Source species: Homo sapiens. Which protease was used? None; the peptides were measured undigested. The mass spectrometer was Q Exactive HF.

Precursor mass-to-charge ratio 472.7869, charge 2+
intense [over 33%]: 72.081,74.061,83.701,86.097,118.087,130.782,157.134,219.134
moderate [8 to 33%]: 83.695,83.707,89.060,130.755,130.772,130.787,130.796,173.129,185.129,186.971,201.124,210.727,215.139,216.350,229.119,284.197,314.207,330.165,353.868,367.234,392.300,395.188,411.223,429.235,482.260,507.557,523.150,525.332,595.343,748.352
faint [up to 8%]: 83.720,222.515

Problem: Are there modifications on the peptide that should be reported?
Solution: Negative.

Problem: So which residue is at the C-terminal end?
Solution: V = valine.

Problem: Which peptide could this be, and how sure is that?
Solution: LSLDALLTV - 99%

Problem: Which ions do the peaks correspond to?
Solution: 219.134 y2+, 86.097 imm L/I, 72.081 imm V, 74.061 imm T, 118.087 y1+, 157.134 int. AL-CO, 185.129 int. AL, 173.129 a2+, 201.124 b2+, 429.235 b4+, 482.260 b5-H2O+, 595.343 b6-H2O+, 411.223 b4-H2O+, 215.139 int. LT, 229.119 int. LD, 314.207 b3+

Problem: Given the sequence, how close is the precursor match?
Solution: The m/z should be 472.7868 in theory, so the error is +0.3 ppm.

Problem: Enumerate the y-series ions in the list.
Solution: y1 and y2.

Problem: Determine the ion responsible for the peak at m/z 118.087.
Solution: The peak at m/z 118.087 comes from y1+, that is, the last residue (V), charge 1+.

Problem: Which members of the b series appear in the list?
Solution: b2, b3 and b4.